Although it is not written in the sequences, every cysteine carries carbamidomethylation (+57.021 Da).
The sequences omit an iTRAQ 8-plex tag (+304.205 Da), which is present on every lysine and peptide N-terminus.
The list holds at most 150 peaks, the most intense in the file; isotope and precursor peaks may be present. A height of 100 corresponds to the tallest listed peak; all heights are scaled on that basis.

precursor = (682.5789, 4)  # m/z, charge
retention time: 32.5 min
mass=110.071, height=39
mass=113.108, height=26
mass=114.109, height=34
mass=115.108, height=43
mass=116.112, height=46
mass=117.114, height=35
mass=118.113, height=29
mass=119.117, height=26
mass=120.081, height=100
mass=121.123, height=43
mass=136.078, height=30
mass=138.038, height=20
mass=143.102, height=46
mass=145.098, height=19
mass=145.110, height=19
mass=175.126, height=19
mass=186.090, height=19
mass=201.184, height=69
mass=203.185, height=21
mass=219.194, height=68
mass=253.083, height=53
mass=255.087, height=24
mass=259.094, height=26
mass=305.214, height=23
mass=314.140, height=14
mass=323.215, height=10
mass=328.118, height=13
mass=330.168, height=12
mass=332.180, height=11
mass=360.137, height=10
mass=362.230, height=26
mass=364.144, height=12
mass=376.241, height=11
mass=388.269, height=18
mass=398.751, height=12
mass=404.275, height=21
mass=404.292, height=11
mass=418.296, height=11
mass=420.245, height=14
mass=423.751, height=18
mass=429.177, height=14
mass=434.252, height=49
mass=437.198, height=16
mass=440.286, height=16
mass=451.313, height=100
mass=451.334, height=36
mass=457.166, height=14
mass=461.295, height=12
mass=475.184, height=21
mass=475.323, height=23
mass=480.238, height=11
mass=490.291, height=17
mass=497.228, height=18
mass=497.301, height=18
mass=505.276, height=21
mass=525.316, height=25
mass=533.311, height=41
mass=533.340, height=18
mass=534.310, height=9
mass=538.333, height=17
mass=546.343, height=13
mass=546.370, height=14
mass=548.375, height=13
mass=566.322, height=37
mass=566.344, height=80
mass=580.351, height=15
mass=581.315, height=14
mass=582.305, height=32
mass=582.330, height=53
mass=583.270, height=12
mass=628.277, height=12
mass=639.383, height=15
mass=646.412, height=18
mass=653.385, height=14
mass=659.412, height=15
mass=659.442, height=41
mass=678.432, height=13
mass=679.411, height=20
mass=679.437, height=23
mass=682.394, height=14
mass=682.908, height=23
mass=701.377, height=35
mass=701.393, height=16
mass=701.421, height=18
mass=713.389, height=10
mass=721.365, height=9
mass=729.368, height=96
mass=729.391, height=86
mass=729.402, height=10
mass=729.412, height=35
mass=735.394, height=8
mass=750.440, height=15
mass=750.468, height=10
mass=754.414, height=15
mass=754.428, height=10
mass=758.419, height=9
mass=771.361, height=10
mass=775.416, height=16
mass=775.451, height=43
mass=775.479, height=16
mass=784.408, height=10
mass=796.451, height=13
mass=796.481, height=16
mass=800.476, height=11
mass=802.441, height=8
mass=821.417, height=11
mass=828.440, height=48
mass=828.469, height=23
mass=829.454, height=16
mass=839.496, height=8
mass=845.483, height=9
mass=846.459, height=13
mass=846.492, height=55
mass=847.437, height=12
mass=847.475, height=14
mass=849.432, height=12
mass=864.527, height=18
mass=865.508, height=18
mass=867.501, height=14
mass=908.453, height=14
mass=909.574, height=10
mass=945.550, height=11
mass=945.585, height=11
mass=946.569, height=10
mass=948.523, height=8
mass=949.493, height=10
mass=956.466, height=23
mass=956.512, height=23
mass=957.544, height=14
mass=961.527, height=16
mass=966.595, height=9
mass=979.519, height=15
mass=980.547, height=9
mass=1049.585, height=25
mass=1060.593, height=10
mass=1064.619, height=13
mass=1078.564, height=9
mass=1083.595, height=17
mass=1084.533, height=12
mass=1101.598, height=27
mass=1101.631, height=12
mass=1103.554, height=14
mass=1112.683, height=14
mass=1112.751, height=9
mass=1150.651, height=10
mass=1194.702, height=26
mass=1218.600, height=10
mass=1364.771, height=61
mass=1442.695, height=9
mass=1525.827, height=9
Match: GYGFVQFDTEESAQNAIDK
P(correct): 99%
Modified residues: only the fixed ones | Molecular formula: C107[13C]14H183N29[15N]2O40 | Calculated monoisotopic mass: 2726.3649 Da | Precursor mass error: -28.7 ppm | Cleavages seen: 14 of 18 | Precursor neutral mass: 2726.286 Da
Ion assignments:
- 113.108: tag reporter
- 114.109: tag reporter
- 115.108: tag reporter
- 116.112: tag reporter
- 117.114: tag reporter
- 118.113: tag reporter
- 119.117: tag reporter
- 121.123: tag reporter
- 136.078: imm(Y)
- 305.214: tag ion
- 360.137: TEE internal
- 362.230: b1+
- 423.751: y5-H2O++
- 451.313: y1+
- 497.301: a2+
- 525.316: b2+
- 566.344: y2+
- 582.330: b3+
- 679.437: y3+
- 701.393: a4+
- 729.391: b4+
- 750.440: y4+
- 828.469: b5+
- 846.492: y5-H2O+
- 847.475: y5-NH3+
- 864.527: y5+
- 956.512: b6+
- 1103.554: b7+
- 1150.651: y8+
- 1218.600: b8+

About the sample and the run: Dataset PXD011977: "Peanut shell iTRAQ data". Origin (species): Arachis hypogaea. Experimental condition: run type: fraction series; material: shell; extract: high-pH reversed-phase peptide fraction; itraq channels: mixed treatment conditions. Digestion of the proteins employed trypsin. These spectra were measured on TripleTOF 5600.